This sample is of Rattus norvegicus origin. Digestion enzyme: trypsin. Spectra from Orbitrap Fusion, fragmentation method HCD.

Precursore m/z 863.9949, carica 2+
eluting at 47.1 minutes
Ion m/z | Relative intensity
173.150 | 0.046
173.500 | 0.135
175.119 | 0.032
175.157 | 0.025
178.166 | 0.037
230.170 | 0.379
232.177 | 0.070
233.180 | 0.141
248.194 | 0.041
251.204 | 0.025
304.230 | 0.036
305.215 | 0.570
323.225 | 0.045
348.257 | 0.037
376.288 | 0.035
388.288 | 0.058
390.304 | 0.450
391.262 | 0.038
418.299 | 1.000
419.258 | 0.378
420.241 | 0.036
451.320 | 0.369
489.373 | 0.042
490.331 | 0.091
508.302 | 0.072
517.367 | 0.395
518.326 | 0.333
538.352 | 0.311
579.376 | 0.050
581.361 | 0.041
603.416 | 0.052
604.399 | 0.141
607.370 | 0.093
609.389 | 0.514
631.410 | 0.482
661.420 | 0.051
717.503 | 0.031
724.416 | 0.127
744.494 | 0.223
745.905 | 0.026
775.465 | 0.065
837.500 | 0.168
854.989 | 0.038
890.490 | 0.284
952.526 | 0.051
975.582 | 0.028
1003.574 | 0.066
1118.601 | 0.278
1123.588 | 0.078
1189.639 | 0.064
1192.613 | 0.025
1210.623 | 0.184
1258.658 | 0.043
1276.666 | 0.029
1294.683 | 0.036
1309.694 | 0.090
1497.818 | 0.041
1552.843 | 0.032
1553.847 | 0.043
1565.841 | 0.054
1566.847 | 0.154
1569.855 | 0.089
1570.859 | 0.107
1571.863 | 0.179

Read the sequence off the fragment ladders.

The precursor ion at m/z 863.9949 carries charge 2+, so its neutral mass is 1725.975 Da.

Reading from the C-terminal end, the y series starts at water plus a proton (19.018):
y1 451.320: +432.302 = K(+304.21)
y2 538.352: +87.032 = S
y3 609.389: +71.037 = A
y4 724.416: +115.027 = D
y5 837.500: +113.084 = L/I
y6 952.526: +115.026 = D
y8 1123.588: +171.062 = a gap (could be G + N, in either order)
y9 1210.623: +87.035 = S
y10 1309.694: +99.071 = V
Last y -> MH+ (whole peptide): 417.29 = L/I with the terminal +304.21

b ions, from the N-terminus, starting at a proton (1.007):
b1 418.299: +417.292 = L/I with the terminal +304.21
b2 517.367: +99.068 = V
b3 604.399: +87.032 = S
b4 661.420: +57.021 = G
b5 775.465: +114.045 = N
b6 890.490: +115.025 = D
b7 1003.574: +113.084 = L/I
b8 1118.601: +115.027 = D
b9 1189.639: +71.038 = A
b10 1276.666: +87.027 = S
Final b -> MH+ less water: 432.31 = K(+304.21)

The matched sequence, [+304.2071]-IVSGNDLDASK[+304.2071], has a theoretical mass of 1725.976 Da. These steps cannot tell L from I.

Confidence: confident, 99%
Peak labels: 451.320 = y1; 538.352 = y2; 609.389 = y3; 724.416 = y4; 837.500 = y5; 419.258 = y5++; 952.526 = y6; 1123.588 = y8; 1210.623 = y9; 1309.694 = y10; 418.299 = b1; 517.367 = b2; 604.399 = b3; 661.420 = b4; 775.465 = b5; 890.490 = b6; 1003.574 = b7; 1118.601 = b8; 1189.639 = b9; 1276.666 = b10; 1192.613 = y9-H2O; 1258.658 = b10-H2O; 390.304 = a1; 489.373 = a2; 975.582 = a7; 854.989 = precursor-H2O++; 305.215 = whole tag